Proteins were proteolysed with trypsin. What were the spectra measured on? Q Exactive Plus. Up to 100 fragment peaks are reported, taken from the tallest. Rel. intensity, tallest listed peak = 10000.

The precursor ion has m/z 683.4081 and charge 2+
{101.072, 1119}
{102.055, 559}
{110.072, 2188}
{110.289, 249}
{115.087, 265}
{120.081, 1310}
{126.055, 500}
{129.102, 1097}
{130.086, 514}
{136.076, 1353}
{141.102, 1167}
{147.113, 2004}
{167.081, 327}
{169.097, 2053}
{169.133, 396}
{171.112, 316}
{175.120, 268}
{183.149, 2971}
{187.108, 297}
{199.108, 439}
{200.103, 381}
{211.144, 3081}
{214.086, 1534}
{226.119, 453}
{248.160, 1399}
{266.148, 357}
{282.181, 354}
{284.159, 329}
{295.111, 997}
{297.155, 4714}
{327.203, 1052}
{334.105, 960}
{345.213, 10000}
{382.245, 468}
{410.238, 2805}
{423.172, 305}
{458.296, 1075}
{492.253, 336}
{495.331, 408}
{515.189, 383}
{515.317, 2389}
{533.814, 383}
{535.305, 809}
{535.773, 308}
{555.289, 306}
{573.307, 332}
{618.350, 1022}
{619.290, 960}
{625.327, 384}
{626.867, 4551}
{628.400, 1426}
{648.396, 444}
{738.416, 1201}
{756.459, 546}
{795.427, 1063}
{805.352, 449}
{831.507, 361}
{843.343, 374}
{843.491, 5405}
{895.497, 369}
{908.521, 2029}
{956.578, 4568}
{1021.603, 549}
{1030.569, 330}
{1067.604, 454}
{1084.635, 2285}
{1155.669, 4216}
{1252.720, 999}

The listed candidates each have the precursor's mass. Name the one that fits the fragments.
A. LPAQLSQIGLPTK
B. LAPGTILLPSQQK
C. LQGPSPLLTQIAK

Which one? A, LPAQLSQIGLPTK. Matches among the b and y ions: 19 for A, 5 for B and 3 for C.

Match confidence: firm, 99%
Peak annotations:
  101.072 immonium Q
  129.102 y_1-18
  130.086 y_1-17
  141.102 internal-PA-28
  147.113 y_1
  169.097 internal-PA
  171.112 internal-IG
  183.149 a_2
  199.108 internal-PT
  200.103 internal-AQ
  211.144 b_2
  248.160 y_2
  282.181 b_3
  297.155 internal-PAQ
  327.203 y_3-18
  345.213 y_3
  382.245 a_4
  410.238 b_4
  458.296 y_4
  515.317 y_5
  533.814 y_10-18^2
  618.350 y_12-17^2
  625.327 internal-PAQLSQ
  626.867 y_12^2
  628.400 y_6
  738.416 b_7
  756.459 y_7
  843.491 y_8
  908.521 b_9
  956.578 y_9
  1021.603 b_10
  1067.604 y_10-17
  1084.635 y_10
  1155.669 y_11
  1252.720 y_12